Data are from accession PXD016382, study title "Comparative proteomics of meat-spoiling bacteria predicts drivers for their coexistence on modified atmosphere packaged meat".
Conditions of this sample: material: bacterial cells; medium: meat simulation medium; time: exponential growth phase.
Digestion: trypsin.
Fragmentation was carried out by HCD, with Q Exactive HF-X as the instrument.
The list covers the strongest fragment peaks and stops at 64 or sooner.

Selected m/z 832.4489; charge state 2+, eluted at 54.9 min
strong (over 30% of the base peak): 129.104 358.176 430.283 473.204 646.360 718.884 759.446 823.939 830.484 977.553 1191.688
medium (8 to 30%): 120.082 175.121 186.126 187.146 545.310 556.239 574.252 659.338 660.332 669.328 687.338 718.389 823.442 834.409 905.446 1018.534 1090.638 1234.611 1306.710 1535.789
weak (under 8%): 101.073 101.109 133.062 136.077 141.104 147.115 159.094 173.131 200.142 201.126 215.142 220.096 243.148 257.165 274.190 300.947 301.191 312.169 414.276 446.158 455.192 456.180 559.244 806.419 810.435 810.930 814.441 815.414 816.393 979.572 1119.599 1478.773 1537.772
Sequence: KGGDDTLFALTN(+0.98)GVVR
Conf.: 99%
Not ruled out: none in contention
Elemental formula: C72H118N20O25
Monoisotopic mass: 1662.8577 Da
Explained intensity: 77%
Cleavages seen: 14 of 15
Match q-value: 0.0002
Neutral mass: 1662.883 Da
Residues the ladder does not order: G13-V14
Ion assignments:
430.28: y4
977.55: y9
830.48: y8
823.94: parent-NH3++
473.20: b5
759.45: y7
1191.69: y11
358.18: b4
646.36: y6
175.12: y1
687.34: b7
823.44: parent-H2O++
1090.64: y10
1535.79: y15
834.41: b8
1234.61: b12
1306.71: y12
905.45: b9
574.25: b6
1018.53: b10
187.15: int. TL-CO
545.31: y5
120.08: Imm-F
186.13: b2
669.33: b7-H2O
556.24: b6-H2O
455.19: b5-H2O
1478.77: y14
257.17: y2-NH3
274.19: y2
215.14: int. TL
101.11: a1
806.42: a8
456.18: b5-NH3
816.39: b8-H2O
243.15: b3